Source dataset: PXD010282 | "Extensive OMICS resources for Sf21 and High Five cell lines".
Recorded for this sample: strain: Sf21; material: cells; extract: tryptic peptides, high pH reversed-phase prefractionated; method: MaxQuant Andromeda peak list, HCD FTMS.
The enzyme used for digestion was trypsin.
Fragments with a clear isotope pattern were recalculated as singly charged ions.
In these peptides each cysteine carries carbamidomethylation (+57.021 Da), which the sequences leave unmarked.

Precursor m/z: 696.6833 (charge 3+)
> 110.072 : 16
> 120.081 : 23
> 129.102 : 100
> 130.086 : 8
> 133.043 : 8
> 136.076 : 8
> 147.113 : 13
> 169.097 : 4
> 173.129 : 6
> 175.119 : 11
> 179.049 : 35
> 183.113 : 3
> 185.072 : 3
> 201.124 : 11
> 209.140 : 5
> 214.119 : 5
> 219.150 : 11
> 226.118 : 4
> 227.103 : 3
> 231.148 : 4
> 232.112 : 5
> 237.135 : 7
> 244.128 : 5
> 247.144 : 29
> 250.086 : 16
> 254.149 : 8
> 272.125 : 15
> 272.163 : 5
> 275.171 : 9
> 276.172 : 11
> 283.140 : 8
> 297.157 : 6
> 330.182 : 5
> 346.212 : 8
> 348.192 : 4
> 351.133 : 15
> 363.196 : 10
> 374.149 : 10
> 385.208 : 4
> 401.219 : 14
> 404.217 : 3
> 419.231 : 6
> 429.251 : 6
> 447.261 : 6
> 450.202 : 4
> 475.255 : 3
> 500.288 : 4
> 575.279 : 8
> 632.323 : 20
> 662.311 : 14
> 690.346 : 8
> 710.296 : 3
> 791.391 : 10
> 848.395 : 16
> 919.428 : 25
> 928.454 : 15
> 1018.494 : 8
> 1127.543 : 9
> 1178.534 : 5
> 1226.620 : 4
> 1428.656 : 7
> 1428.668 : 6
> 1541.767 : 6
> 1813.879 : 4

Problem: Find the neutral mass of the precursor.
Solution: Mass (neutral) 2087.028 Da, computed as (m/z − 1.00728) × 3.

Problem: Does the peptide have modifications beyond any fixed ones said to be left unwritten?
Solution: No reportable modification.

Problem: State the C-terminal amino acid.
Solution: The residue is lysine (K).

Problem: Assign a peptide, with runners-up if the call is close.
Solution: FKDGVISDVAQHTSQAEGAK
Confidence in the match: almost certain
Close rivals: none

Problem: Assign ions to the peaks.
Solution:
110.072,immonium H
120.081,immonium F
129.102,y1-H2O
130.086,y1-NH3
147.113,y1
201.124,y2-NH3
272.125,internal DGV
275.171,y3
276.172,b2
385.208,internal DGVI
404.217,y4
475.255,y5
662.311,y13-H2O²⁺
690.346,y7
791.391,y8
928.454,y9
1127.543,y11
1226.620,y12
1428.668,y14
1541.767,y15
1813.879,b17

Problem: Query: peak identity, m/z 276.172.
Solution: The peak at m/z 276.172 comes from b2, that is, the first 2 residues (FK), charge 1+.

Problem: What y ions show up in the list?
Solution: y1, y3, y4, y5, y7, y8, y9, y11, y12, y14 and y15.

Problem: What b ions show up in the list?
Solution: b2 and b17.